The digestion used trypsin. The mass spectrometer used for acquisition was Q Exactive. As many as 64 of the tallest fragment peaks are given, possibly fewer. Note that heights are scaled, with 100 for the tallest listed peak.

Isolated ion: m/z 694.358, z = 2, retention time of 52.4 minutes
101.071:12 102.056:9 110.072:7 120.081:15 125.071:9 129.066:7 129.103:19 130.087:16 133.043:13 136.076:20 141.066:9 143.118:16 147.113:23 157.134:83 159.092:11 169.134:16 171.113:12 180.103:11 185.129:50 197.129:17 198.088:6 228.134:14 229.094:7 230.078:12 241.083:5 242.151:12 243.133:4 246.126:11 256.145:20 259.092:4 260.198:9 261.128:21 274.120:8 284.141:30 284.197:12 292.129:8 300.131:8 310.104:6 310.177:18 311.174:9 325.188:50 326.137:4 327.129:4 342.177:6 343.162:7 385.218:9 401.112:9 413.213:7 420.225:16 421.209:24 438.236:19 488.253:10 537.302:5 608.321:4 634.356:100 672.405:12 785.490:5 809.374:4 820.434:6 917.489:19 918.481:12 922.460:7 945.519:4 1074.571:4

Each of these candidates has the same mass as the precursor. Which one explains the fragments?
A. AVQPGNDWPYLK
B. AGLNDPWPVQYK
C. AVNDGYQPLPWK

Best fit: B
Matched fragment ions of the b and y series: 3 for A, 9 for B and 2 for C.

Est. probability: 99%
Explained peaks:
101.07: a2
129.07: b2
129.10: y1-H2O
130.09: y1-NH3
136.08: imm. Y
147.11: y1
159.09: imm. W
242.15: b3
310.18: y2
325.19: int. PVQ
327.13: int. NDP
343.16: int. LND
420.23: y3-H2O
421.21: y3-NH3
438.24: y3
488.25: int. PVQY
537.30: y4
608.32: int. PWPVQ
634.36: y5
820.43: y6
917.49: y7